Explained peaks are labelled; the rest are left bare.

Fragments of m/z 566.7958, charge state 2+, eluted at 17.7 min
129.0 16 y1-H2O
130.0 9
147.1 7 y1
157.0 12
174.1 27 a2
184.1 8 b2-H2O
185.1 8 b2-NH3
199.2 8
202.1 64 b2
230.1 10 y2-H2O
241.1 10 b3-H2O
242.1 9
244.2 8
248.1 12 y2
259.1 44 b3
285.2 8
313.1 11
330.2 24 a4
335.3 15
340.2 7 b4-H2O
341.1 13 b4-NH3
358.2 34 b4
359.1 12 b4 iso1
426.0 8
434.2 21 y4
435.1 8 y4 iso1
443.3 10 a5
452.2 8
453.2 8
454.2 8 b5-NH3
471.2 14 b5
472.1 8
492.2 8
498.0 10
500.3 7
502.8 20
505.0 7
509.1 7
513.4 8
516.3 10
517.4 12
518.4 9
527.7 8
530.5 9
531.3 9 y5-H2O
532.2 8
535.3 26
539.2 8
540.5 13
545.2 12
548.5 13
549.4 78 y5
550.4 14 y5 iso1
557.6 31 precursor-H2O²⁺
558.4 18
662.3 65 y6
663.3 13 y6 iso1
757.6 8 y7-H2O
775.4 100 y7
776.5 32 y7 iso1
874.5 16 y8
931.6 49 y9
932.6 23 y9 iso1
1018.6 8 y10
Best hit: NSGVLLDGETK
P(correct): 99%
Also possible: n/a
Mods: none; Chemical formula: C47H81N13O19; Calculated monoisotopic mass: 1131.5772 Da; Precursor mass error: -0.1 ppm; Matched intensity: 71%; Bonds covered: 9 of 10; Source protein: YhgE/Pip C-terminal domain protein (Ccel_1960, B8I3G5); Position in protein: 466-476; Protein's organism: Ruminiclostridium cellulolyticum; Order not shown by the fragments: G8-E9

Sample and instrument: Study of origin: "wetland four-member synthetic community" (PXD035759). Cell pellets lysed in SDS/DTT buffer at 60 °C, TCA/acetone precipitation, filter-aided sample preparation with Trypsin/LysC digestion; 2D-LC-MS/MS, label-free, on an Orbitrap instrument. Sample details: organism: Ruminiclostridium cellulolyticum + Desulfovibrio vulgaris + Methanospirillum hungatei + Methanosaeta concilii; strain: H10 + Hildenborough + JF-1 + GP6; material: cells (quad-culture cell pellet); medium: modified VM medium with 10 g/L cellulose. For digestion, trypsin was used. Measured on LTQ Orbitrap Elite (HCD). Expect fragment mass errors of up to 0.5 m/z.